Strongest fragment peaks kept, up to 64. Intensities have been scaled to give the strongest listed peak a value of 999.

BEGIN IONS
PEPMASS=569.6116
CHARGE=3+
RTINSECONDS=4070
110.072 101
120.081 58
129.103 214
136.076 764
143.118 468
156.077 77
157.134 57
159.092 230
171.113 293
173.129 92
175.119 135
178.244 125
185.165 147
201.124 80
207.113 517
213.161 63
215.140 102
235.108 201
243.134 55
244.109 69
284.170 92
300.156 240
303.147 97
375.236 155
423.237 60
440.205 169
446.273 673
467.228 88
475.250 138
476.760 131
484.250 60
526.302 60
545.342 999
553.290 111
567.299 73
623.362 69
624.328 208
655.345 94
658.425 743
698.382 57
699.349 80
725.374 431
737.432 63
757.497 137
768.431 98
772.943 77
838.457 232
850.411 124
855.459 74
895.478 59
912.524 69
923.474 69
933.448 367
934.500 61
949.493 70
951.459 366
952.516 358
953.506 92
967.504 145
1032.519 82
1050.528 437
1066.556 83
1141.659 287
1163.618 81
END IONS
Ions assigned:
* 284.170 = y2 +HK
* 207.113 = y3^2+ +E
* 526.302 = y4 +L
* 655.345 = y5 +E
* 768.431 = y6 +L
* 855.459 = y7 +S
* 952.516 = y8 +P
* 476.760 = y8^2+
* 1066.556 = y9 +N
* 235.108 = b2 +YA
* 129.103 = y1-H2O
* 934.500 = y8-H2O
* 110.072 = immonium H
* 136.076 = immonium Y
* 159.092 = immonium W
Peptide matches:
  YAWGYNPSLELEHK, 0.99
Modified residues: none | Calculated monoisotopic mass: 1705.8100 Da | Precursor mass error: +1.7 ppm | Share of listed intensity explained: 25% | Cleavages seen: 9 of 13 | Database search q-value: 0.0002 | Specificity: one end was not made by the enzyme | Order not fixed by the main ion series: Y1-A2, W3-Y5, H13-K14

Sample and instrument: Biological source: Moorella thermoacetica ATCC 39073. The digest was prepared with trypsin. Tandem mass spectra were obtained on Orbitrap Fusion Lumos by means of HCD fragmentation.